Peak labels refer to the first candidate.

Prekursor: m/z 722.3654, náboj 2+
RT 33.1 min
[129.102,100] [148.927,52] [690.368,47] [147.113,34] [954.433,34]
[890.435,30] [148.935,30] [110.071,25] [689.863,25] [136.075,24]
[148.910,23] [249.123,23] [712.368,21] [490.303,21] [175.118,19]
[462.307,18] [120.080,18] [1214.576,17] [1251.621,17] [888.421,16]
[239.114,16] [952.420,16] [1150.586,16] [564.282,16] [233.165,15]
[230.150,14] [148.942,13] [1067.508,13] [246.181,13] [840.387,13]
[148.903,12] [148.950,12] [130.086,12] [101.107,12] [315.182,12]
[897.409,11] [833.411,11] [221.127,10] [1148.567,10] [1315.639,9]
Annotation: y1 = 147.113 | y2 = 246.181 | y5 = 564.282 | y7 = 840.387 | y8 = 897.409 | y9 = 954.433 | y10 = 1067.508 | y11 = 1214.576 | y12 = 1315.639 | b2 = 230.150 | b4 = 490.303 | y1-H2O = 129.102 | y1-NH3 = 130.086 | y8-CH4SO = 833.411 | y9-CH4SO = 890.435 | y11-CH4SO = 1150.586 | a1 = 101.107 | a4 = 462.307 | precursor-CH4SO^2 = 690.368 | immonium F = 120.080 | immonium Y = 136.075
What it could be:
#1 KTFLGGP(ox)YGM(ox)NVK - moderate, 75%
#2 none of these - very weak, 25%
Neutral mass: 1442.716 Da

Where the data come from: Taxon: Prevotella intermedia ATCC 25611 = DSM 20706. Experimental condition: strain: ATCC 25611. The protease here was trypsin. Acquisition instrument: Orbitrap Fusion Lumos.